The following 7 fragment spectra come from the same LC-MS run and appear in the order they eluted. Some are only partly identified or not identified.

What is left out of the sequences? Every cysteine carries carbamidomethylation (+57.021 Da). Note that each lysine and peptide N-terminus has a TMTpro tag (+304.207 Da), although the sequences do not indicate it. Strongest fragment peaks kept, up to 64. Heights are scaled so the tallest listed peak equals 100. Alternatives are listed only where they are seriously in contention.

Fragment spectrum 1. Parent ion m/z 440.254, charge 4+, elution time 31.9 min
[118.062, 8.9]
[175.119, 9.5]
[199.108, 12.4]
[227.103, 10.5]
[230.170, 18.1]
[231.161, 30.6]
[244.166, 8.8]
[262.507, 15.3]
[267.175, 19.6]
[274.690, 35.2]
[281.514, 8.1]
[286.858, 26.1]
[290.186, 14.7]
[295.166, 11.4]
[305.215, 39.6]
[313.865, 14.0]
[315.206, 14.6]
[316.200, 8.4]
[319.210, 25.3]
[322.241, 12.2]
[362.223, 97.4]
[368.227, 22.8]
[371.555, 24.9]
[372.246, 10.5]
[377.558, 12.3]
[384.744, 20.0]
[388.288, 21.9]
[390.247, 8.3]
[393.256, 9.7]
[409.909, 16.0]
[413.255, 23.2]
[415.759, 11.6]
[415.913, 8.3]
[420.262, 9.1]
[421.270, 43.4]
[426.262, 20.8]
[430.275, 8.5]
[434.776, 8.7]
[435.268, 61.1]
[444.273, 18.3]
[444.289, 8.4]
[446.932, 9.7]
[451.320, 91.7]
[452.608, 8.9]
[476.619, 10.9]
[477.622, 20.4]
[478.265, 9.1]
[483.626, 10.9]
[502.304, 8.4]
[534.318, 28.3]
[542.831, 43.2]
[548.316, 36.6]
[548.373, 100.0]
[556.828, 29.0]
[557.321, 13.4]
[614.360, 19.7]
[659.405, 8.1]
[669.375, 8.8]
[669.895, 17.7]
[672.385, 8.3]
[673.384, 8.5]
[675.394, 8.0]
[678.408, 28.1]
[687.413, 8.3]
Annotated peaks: 451.320 -> y1 +K; 548.373 -> y2 +P; 274.690 -> y2++; 231.161 -> b1++ +R; 295.166 -> b4+++ +VS[Phospho]R; 659.405 -> y3-H2O; 315.206 -> b3-H3PO4++; 393.256 -> b4-H3PO4++; 556.828 -> b7-H3PO4++; 415.759 -> prec-H3PO4++++; 305.215 -> tag ion
Hits: {"RVS[Phospho]RTPEPK": "95%"}
Modified residues: phosphorylation on S3
Elemental formula: C61[13C]14H131N18[15N]4O23P
Share of listed intensity explained: 28%
From protein: Serine/arginine repetitive matrix protein 1 (SRRM1, Q8IYB3)
Protein's organism: Homo sapiens

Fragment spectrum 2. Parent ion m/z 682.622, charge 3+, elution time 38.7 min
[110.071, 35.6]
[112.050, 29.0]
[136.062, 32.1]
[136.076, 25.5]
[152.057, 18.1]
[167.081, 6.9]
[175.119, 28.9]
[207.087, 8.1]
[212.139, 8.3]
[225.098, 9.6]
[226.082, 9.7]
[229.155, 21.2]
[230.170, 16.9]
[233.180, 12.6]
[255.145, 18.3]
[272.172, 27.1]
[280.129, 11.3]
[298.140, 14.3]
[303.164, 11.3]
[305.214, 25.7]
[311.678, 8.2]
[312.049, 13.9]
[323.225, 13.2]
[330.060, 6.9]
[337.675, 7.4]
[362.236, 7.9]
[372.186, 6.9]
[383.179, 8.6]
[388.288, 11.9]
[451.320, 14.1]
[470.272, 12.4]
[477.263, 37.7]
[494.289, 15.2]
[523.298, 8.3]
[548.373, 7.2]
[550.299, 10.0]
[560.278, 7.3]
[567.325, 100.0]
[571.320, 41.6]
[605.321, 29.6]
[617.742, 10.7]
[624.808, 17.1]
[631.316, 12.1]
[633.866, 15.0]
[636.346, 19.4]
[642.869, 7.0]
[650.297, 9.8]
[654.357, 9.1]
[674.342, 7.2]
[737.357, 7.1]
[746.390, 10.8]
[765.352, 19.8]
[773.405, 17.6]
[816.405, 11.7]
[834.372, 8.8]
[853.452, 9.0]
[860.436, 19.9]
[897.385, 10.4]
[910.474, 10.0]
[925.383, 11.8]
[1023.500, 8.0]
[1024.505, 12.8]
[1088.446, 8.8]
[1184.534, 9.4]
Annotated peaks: 175.119 -> y1 +R; 272.172 -> y2 +P; 470.272 -> y4 +PT; 567.325 -> y5 +P; 362.236 -> b1 +G; 477.263 -> b2 +D; 605.321 -> b3 +Q; 765.352 -> b4 +C; 925.383 -> b5 +C; 1088.446 -> b6 +Y; 255.145 -> y2-NH3; 550.299 -> y5-NH3; 636.346 -> y6-H3PO4; 773.405 -> y7-H3PO4; 860.436 -> y8-H3PO4; 1023.500 -> y9-H3PO4; 737.357 -> a4; 897.385 -> a5; 207.087 -> internal SH-H2O; 225.098 -> internal SH; 110.071 -> immonium H; 136.076 -> immonium Y; 305.214 -> tag ion
Hits: {"GDQCCYSHS[Phospho]PPTPR": "95%", "GDQCCYS[Phospho]HSPPTPR": "5%"}
Modified residues: phosphorylation on S9
Elemental formula: C75[13C]7H126N23[15N]2O30PS2
Share of listed intensity explained: 49%
From protein: tRNA (guanine(26)-N(2))-dimethyltransferase (TRMT1, Q9NXH9)
Protein's organism: Homo sapiens

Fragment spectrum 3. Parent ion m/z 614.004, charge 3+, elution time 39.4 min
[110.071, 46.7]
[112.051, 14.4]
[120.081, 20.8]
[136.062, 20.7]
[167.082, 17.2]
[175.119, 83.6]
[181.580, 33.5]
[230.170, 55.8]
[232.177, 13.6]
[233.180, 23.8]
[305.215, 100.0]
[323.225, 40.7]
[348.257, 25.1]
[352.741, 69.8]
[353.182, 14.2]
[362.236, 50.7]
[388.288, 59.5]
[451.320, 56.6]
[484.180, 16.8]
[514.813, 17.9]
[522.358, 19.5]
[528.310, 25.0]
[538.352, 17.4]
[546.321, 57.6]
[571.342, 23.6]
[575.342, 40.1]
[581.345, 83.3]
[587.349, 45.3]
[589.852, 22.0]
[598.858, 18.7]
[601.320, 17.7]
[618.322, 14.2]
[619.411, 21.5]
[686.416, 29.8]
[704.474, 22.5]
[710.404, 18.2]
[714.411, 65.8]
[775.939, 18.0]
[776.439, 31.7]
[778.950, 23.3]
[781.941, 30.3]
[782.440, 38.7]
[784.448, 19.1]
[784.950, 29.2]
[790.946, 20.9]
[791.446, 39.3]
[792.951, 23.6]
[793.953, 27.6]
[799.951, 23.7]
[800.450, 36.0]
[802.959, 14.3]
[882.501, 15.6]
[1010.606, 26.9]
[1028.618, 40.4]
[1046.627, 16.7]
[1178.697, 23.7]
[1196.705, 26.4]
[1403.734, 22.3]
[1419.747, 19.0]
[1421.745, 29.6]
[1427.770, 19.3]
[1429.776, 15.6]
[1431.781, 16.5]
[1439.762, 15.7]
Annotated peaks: 175.119 -> y1 +R; 704.474 -> y3 +PK; 352.741 -> y3++; 362.236 -> b1 +G; 546.321 -> b3 +PS; 714.411 -> b5 +PA; 882.501 -> b7 +PA; 1028.618 -> y7-H3PO4; 514.813 -> y7-H3PO4++; 1196.705 -> y9-H3PO4; 598.858 -> y9-H3PO4++; 528.310 -> b3-H2O; 686.416 -> a5; 581.345 -> prec-H3PO4+++; 353.182 -> internal PSPA; 305.215 -> tag ion
Hits: {"GPSPAPASS[Phospho]PKR": "85%", "GPSPAPAS[Phospho]SPKR": "10%"}
Modified residues: phosphorylation on S9
Elemental formula: C65[13C]14H133N18[15N]4O25P
Share of listed intensity explained: 36%
From protein: Splicing factor, arginine/serine-rich 19 (SCAF1, Q9H7N4)
Protein's organism: Homo sapiens

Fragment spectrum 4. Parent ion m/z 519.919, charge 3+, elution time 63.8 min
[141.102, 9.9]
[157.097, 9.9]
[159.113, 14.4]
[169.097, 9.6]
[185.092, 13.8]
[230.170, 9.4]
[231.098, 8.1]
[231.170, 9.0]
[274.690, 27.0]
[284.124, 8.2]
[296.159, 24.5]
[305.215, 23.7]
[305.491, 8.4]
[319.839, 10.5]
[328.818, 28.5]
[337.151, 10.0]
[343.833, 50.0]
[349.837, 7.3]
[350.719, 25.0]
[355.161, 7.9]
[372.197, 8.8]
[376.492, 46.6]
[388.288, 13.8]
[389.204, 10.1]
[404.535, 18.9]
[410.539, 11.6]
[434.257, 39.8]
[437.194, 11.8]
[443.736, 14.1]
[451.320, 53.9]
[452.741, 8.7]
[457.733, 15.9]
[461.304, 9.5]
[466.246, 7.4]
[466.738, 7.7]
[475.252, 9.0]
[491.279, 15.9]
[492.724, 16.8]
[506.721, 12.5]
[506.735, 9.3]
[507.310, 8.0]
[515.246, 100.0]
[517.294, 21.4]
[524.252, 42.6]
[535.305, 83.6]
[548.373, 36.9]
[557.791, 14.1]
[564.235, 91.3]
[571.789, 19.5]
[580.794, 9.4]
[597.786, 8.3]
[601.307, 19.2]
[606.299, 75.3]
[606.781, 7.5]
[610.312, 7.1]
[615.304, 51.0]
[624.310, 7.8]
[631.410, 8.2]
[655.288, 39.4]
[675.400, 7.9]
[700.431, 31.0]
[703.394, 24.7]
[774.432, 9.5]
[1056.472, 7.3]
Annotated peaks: 231.170 -> y2 +VL; 506.721 -> b5++; 564.235 -> b6++ +D; 610.312 -> b2-H2O; 389.204 -> b4-H3PO4++; 457.733 -> b5-H3PO4++; 515.246 -> b6-H3PO4++; 571.789 -> b7-H3PO4++; 615.304 -> b8-H3PO4++; 655.288 -> b8-H2O++; 305.215 -> tag ion
Hits: {"S[Phospho]RSCHDLSVL": "65%", "SRS[Phospho]CHDLSVL": "30%"}
From protein: GTP-binding protein REM 2 (REM2, Q8IYK8)
Protein's organism: Homo sapiens

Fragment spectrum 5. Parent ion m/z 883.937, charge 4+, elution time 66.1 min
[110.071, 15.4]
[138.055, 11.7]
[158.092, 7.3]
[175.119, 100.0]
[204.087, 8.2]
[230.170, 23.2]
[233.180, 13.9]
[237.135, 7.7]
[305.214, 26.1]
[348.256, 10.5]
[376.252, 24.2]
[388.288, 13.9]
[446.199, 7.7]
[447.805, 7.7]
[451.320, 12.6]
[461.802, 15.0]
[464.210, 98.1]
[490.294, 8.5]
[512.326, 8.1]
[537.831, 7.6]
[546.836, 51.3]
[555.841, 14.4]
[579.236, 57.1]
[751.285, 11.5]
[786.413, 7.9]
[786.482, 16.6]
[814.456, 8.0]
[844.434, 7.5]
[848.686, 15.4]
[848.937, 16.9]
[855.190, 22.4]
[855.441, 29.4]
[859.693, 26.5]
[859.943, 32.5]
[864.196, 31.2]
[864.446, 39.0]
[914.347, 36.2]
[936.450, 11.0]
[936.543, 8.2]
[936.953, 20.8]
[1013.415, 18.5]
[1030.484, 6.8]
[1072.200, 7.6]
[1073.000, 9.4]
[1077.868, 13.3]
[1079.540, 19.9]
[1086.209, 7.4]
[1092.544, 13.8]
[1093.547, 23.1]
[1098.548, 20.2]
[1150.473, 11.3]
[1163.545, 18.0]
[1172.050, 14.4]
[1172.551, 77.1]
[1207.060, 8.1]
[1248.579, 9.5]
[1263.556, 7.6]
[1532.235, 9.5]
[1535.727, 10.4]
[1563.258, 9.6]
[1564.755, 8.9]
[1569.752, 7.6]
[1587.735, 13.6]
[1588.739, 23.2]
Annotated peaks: 175.119 -> y1 +R; 464.210 -> y4 +SSD; 579.236 -> y5 +D; 751.285 -> y7 +GD; 914.347 -> y8 +Y; 1013.415 -> y9 +V; 1150.473 -> y10 +H; 1263.556 -> y11 +I; 1587.735 -> y15; 936.450 -> y18++ +GAR; 1073.000 -> y21++ +SGE; 1172.050 -> y23++ +PT; 376.252 -> b1 +A; 490.294 -> b2 +N; 461.802 -> b3++ +K; 512.326 -> b4++ +T; 158.092 -> y1-NH3; 446.199 -> y4-H2O; 1163.545 -> y23-NH3++; 546.836 -> b5-H3PO4++; 348.256 -> a1; 237.135 -> internal HV; 110.071 -> immonium H; 305.214 -> tag ion; 936.953 -> y18++ M+1; 1588.739 -> y15 M+1
Hits: {"ANKTS[Phospho]PTSGEGARPGGIIHVYGDDSSDR": "95%"}
Modified residues: phosphorylation on S5
Elemental formula: C133[13C]14H237N40[15N]4O54P
Share of listed intensity explained: 50%
From protein: C-Jun-amino-terminal kinase-interacting protein 3 (MAPK8IP3, Q9UPT6)
Protein's organism: Homo sapiens

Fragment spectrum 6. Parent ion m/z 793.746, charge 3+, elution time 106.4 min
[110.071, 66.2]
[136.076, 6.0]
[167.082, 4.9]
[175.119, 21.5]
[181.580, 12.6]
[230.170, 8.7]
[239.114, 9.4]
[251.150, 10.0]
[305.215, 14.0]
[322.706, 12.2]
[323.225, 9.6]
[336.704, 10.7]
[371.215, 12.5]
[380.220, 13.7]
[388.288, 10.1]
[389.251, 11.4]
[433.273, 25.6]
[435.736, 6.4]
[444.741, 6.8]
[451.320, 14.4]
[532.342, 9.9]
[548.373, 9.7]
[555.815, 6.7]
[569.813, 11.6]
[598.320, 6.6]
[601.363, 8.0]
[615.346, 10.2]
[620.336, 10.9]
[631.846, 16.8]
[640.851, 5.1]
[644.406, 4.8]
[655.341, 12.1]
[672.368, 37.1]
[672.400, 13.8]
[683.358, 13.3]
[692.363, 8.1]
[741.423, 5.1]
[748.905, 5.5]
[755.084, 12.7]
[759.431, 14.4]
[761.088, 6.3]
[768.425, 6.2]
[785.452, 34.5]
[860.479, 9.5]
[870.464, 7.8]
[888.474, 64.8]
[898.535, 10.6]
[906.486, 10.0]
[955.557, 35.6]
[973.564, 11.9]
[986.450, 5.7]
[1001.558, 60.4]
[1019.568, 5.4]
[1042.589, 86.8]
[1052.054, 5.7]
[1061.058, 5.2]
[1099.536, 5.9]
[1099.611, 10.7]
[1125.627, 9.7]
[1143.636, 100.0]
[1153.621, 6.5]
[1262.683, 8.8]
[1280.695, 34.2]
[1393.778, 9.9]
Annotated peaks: 175.119 -> y1 +R; 389.251 -> y3 +TL; 615.346 -> y5 +PE; 672.368 -> y6 +G; 785.452 -> y7 +L; 898.535 -> y8 +I; 955.557 -> y9 +G; 1042.589 -> y10 +S; 1143.636 -> y11 +T; 1280.695 -> y12 +H; 640.851 -> y12++; 1393.778 -> y13 +L; 433.273 -> b1 +Q; 532.342 -> b2 +V; 986.450 -> b6; 1099.536 -> b7 +L; 598.320 -> y5-NH3; 655.341 -> y6-NH3; 768.425 -> y7-NH3; 1125.627 -> y11-H2O; 1262.683 -> y12-H2O; 631.846 -> y12-H2O++; 601.363 -> b3-H3PO4; 672.400 -> b4-H3PO4; 759.431 -> b5-H3PO4; 888.474 -> b6-H3PO4; 1001.558 -> b7-H3PO4; 569.813 -> b8-H3PO4++; 620.336 -> b9-H3PO4++; 692.363 -> b11-H3PO4++; 748.905 -> b12-H3PO4++; 761.088 -> prec-H3PO4+++; 239.114 -> internal HT; 251.150 -> internal LH; 110.071 -> immonium H; 305.215 -> tag ion
Hits: {"QVS[Phospho]ASELHTSGILGPETLR": "95%"}
Modified residues: phosphorylation on S3
Elemental formula: C93[13C]7H169N26[15N]2O36P
Share of listed intensity explained: 76%
From protein: Epiplakin (EPPK1, P58107)
Protein's organism: Homo sapiens

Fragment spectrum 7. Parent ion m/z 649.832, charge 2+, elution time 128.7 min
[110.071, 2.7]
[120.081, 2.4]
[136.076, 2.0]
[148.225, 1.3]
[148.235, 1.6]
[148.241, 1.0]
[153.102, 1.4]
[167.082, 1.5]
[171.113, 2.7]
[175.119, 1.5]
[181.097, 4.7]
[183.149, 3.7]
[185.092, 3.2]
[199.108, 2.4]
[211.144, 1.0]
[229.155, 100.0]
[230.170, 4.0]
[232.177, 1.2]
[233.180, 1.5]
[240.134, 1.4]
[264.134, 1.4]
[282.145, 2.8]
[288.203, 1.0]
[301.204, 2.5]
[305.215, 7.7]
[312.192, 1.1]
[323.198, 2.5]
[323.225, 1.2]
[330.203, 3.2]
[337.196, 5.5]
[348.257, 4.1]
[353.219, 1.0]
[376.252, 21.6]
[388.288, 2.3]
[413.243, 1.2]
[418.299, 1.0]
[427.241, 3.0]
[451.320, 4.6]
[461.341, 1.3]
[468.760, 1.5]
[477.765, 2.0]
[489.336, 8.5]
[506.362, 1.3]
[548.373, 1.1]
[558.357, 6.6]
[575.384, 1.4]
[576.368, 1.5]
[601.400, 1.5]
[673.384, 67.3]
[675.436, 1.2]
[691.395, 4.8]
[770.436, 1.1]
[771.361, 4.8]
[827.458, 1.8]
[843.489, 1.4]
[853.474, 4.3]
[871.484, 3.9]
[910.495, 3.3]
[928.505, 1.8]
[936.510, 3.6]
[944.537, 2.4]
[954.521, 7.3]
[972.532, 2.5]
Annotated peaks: 229.155 -> y2 +PL; 330.203 -> y3 +T; 376.252 -> b1 +A; 489.336 -> b2 +L; 771.361 -> b4 +S[Phospho]D; 211.144 -> y2-H2O; 312.192 -> y3-H2O; 413.243 -> y4-H2O; 558.357 -> b3-H3PO4; 673.384 -> b4-H3PO4; 770.436 -> b5-H3PO4; 871.484 -> b6-H3PO4; 972.532 -> b7-H3PO4; 348.257 -> a1; 461.341 -> a2; 171.113 -> internal PT-CO; 181.097 -> internal PT-H2O; 199.108 -> internal PT; 305.215 -> tag ion
Hits: {"ALS[Phospho]DPTTPL": "80%", "ALSDPTT[Phospho]PL": "10%", "ALSDPT[Phospho]TPL": "10%"}
From protein: Rho guanine nucleotide exchange factor 40 (ARHGEF40, Q8TER5)
Protein's organism: Homo sapiens

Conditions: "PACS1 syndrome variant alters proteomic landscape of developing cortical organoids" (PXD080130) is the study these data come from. This one is from Homo sapiens. Recorded for this sample: material: cortical organoids. The protein sample was treated with trypsin for digestion. Fragmentation by HCD; spectra measured on Orbitrap Fusion Lumos.